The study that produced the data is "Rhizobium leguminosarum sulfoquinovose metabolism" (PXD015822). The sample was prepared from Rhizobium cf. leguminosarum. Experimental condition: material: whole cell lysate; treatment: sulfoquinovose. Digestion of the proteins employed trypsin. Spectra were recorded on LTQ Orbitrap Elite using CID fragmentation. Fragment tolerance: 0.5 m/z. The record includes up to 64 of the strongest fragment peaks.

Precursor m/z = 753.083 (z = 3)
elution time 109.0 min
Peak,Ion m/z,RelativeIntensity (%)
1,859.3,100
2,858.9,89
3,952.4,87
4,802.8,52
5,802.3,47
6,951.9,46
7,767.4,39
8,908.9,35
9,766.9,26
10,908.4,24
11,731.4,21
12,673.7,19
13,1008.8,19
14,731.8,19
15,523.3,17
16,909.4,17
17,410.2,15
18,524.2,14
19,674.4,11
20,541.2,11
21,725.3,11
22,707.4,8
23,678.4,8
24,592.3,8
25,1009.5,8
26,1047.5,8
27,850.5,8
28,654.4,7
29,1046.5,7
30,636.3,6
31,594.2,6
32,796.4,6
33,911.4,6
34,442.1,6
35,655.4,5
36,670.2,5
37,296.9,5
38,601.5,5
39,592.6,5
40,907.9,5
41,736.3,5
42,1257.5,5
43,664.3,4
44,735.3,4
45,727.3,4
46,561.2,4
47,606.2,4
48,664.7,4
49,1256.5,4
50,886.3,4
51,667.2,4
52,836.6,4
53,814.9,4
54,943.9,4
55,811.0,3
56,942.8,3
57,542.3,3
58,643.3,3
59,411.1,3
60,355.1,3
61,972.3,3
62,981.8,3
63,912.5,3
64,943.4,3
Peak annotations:
* 1046.5 = y10
* 592.3 = y11^2+ +H
* 673.7 = y12^2+ +Y
* 731.4 = y13^2+ +D
* 767.4 = y14^2+ +A
* 802.8 = y15^2+ +A
* 859.3 = y16^2+ +I
* 908.9 = y17^2+ +V
* 952.4 = y18^2+ +S
* 1008.8 = y19^2+ +L
* 355.1 = b4
* 541.2 = b6 +SV
* 654.4 = b7 +I
* 725.3 = b8 +A
* 796.4 = b9 +A
* 911.4 = b10 +D
* 523.3 = b6-H2O
* 636.3 = b7-H2O
* 707.4 = b8-H2O
* 542.3 = b6 iso1
* 912.5 = b10 iso1
Best candidate: AGLLSVIAADYHPAAFVPGIFK
Certainty: secure, 99%
Chemical formula: C109H165N25O27
Calculated mass: 2256.2307 Da
Bond coverage: 10 of 21
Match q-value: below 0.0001
Measured neutral mass: 2256.227 Da